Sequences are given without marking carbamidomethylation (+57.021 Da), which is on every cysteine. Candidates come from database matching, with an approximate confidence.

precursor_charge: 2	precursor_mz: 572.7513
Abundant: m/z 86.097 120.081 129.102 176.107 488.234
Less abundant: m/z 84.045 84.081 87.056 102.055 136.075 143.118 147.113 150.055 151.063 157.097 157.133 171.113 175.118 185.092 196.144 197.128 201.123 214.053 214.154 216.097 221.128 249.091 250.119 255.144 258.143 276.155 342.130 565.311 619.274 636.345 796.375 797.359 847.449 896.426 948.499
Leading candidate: FTNYMPDEK
P(correct): 99%
Modified residues: none; Chemical formula: C51H73N11O17S; Monoisotopic mass: 1143.4907 Da; Error: -2.3 ppm; Cleavages seen: 4 of 8; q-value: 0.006
Peak identities: 147.113 is y1, 276.155 is y2, 488.234 is y4, 619.274 is y5, 129.102 is y1-H2O, 258.143 is y2-H2O, 221.128 is a2, 342.130 is internal-PDE, 84.045 is immonium E-H2O, 84.081 is immonium K-NH3, 87.056 is immonium N, 102.055 is immonium E, 120.081 is immonium F, 136.075 is immonium Y

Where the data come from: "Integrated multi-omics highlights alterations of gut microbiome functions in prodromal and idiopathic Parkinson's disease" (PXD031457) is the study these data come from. Experimental condition: organism: human gut metagenome; material: feces. For digestion, trypsin was used. Recorded on Q Exactive HF.